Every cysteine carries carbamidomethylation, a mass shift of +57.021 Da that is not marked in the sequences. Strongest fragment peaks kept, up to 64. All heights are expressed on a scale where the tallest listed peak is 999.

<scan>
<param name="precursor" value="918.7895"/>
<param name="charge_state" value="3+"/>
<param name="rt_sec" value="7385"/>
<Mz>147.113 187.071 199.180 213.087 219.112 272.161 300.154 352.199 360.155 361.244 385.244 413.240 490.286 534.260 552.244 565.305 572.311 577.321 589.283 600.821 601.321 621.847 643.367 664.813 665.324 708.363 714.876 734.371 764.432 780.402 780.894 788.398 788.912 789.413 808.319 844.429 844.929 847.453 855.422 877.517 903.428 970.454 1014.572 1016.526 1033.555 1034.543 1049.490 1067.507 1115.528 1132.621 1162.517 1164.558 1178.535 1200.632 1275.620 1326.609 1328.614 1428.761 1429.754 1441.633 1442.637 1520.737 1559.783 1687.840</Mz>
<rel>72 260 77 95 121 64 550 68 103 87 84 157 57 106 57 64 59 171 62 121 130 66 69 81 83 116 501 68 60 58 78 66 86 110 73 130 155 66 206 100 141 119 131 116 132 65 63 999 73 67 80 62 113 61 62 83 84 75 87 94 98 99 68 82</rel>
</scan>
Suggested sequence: GELLLTHLHEGIDMQPDFMSETLK, 99%
Mods: none
Molecular formula: C121H192N30O39S2
Error: +2.3 ppm
Intensity explained: 73%
Backbone bonds with an ion: 19 of 23
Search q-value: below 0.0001
Measured neutral mass: 2753.347 Da
Residues the ladder does not order: G1-E2, L5-H7, T22-L23
Assigned peaks:
| m/z | ion |
|---|---|
| 147.113 | y1 |
| 361.244 | y3 |
| 490.286 | y4 |
| 577.321 | y5 |
| 708.363 | y6 |
| 855.422 | y7 |
| 970.454 | y8 |
| 1067.507 | y9 |
| 534.260 | y9(2+) |
| 1326.609 | y11 |
| 1441.633 | y12 |
| 187.071 | b2 |
| 300.154 | b3 |
| 413.240 | b4 |
| 764.432 | b7 |
| 877.517 | b8 |
| 1014.572 | b9 |
| 572.311 | b10(2+) |
| 1200.632 | b11 |
| 600.821 | b11(2+) |
| 1428.761 | b13 |
| 714.876 | b13(2+) |
| 1559.783 | b14 |
| 780.402 | b14(2+) |
| 1687.840 | b15 |
| 844.429 | b15(2+) |
| 1049.490 | y9-H2O |
| 1178.535 | y10-NH3 |
| 589.283 | y10-H2O(2+) |
| 1275.620 | y22-H2O(2+) |
| 272.161 | a3 |
| 385.244 | a4 |
| 213.087 | internal-PD |
| 352.199 | internal-LTH |
| 360.155 | internal-PDF |
| 601.321 | b11(2+) isotope |
| 844.929 | b15(2+) isotope |
| 1429.754 | b13 isotope |
| 1442.637 | y12 isotope |

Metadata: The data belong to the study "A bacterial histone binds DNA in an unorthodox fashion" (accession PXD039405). Experimental condition: organism: Bdellovibrio bacteriovorus; material: cells; extract: whole cell extract; method: Q Exactive, HCD, 120 min gradient. The protein sample was treated with trypsin for digestion. Frag. method: HCD.